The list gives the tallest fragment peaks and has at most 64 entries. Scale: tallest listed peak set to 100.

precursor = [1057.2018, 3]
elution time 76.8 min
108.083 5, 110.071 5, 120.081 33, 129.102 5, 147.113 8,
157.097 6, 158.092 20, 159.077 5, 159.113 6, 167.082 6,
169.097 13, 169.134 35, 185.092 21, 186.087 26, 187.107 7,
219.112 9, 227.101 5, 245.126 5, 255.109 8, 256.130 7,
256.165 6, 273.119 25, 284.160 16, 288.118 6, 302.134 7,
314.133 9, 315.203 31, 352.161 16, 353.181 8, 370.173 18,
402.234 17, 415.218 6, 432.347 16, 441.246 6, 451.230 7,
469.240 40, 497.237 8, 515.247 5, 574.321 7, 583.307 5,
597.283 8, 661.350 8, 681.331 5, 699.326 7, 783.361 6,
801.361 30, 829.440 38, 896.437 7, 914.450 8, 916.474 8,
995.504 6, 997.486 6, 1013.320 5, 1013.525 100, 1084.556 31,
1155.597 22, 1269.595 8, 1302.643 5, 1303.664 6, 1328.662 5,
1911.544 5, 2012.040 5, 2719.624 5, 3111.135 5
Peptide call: [+57.0215]-GASPVPESSLTADLLSVDAFAAPSPASTASPAK (favoured, 75%)
Measured neutral mass: 3168.584 Da
Peak assignments:
120.08,imm(F)
129.10,y1-H2O
147.11,y1
157.10,internal SP-CO
158.09,a2
159.08,internal AS
159.11,internal SV-CO
167.08,internal SP-H2O
169.10,internal AP
185.09,internal SP
186.09,b2
187.11,internal SV
219.11,internal AF
227.10,internal PE
245.13,a3
255.11,b3-H2O
256.13,internal ASP
273.12,b3
284.16,internal SPV
288.12,internal TAD
302.13,internal SVD
314.13,internal PES
315.20,y3
352.16,b4-H2O
353.18,internal APSP
370.17,b4
402.23,y4
415.22,internal LSVD
441.25,a5
451.23,b5-H2O
469.24,b5
515.25,internal PASTAS
574.32,y6
597.28,internal PVPESS
661.35,y7
829.44,y9
916.47,y10
995.50,y11-H2O
1013.53,y11
1084.56,y12
1155.60,y13
1269.60,b13

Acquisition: Origin (species): Mus musculus. Hippocampi homogenised in 25 mM ammonium bicarbonate, digested in-solution with trypsin, and analysed by label-free LC-MS/MS on a Q Exactive. Recorded for this sample: strain: C57BL/6J; material: hippocampus; time: 7 days after status epilepticus induction. Protease for the digest: trypsin. For these measurements the instrument was Q Exactive.